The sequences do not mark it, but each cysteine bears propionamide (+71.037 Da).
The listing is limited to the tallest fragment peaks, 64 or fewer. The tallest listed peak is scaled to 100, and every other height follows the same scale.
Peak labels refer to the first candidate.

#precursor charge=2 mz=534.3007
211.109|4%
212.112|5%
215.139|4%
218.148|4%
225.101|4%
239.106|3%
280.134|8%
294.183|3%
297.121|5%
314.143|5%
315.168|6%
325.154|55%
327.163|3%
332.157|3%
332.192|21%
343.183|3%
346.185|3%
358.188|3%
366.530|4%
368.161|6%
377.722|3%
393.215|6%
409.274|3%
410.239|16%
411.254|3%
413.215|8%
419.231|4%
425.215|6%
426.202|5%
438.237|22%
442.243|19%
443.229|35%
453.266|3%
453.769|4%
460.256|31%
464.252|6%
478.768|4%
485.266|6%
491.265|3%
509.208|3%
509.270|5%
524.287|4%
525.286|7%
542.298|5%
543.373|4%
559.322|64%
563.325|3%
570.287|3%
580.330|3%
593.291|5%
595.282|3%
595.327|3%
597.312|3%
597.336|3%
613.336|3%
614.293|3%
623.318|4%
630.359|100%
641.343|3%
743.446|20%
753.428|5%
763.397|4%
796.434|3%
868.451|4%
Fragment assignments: [(211.109, "b2"), (218.148, "y2"), (315.168, "y3-NH3"), (325.154, "b3"), (332.192, "y3"), (410.239, "a4"), (413.215, "internal-AVQN"), (438.237, "b4"), (442.243, "y4-H2O"), (443.229, "y4-NH3"), (460.256, "y4"), (491.265, "b5-H2O"), (509.270, "b5"), (525.286, "prec-H2O++"), (542.298, "y5-NH3"), (559.322, "y5"), (613.336, "y6-NH3"), (630.359, "y6"), (743.446, "y7")]
Sequence: [-18.0106]-EVNLAVQNAK
ID confidence: 75%
Other possibilities: something unlisted (25%)
Neutral mass: 1066.587 Da

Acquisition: This one is from Homo sapiens. Experimental condition: material: cerebral cortex; clinical group: Alzheimer disease; extract: sarkosyl-insoluble fraction. The proteins underwent trypsin digestion. What were the spectra measured on? timsTOF Pro.